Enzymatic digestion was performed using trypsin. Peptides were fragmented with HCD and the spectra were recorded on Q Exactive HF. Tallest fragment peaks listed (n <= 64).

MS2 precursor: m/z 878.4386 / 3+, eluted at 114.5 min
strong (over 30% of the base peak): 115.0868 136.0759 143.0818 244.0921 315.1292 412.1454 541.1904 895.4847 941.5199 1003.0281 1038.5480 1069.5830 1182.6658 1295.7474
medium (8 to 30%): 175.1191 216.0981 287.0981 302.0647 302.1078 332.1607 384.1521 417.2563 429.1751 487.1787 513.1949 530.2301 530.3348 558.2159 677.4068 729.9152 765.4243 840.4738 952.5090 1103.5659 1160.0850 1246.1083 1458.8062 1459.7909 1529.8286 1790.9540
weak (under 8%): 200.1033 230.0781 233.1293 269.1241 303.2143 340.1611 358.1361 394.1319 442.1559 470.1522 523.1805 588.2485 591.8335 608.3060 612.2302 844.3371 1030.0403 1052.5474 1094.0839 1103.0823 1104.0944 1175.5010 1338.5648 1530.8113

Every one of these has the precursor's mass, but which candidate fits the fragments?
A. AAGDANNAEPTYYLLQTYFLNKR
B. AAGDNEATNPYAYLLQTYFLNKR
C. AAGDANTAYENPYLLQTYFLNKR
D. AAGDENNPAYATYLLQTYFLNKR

Answer: B
How many b and y ions does each candidate match? 20 for A, 30 for B, 20 for C and 22 for D.

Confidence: near certain, 99%
Assignments: 175.12 = y1, 303.21 = y2, 417.26 = y3, 530.33 = y4, 677.41 = y5, 840.47 = y6, 941.52 = y7, 1069.58 = y8, 1182.67 = y9, 591.83 = y9²⁺, 1295.75 = y10, 1458.81 = y11, 729.92 = y11²⁺, 1529.83 = y12, 765.42 = y12²⁺, 895.48 = y14²⁺, 952.51 = y15²⁺, 1003.03 = y16²⁺, 1038.55 = y17²⁺, 1103.08 = y18²⁺, 1160.09 = y19²⁺, 1246.11 = y21²⁺, 143.08 = b2, 200.10 = b3, 315.13 = b4, 429.18 = b5, 558.22 = b6, 844.34 = b9, 1175.50 = b12, 1338.56 = b13, 1052.55 = y8-NH3, 1030.04 = y17-NH3²⁺, 1094.08 = y18-H2O²⁺, 412.15 = b5-NH3, 541.19 = b6-NH3, 612.23 = b7-NH3, 115.09 = a2, 216.10 = internal TN, 230.08 = internal DN, 244.09 = internal NE, 287.10 = internal GDN, 332.16 = internal PYA, 358.14 = internal AGDN, 608.31 = internal PYAYL, 136.08 = immonium Y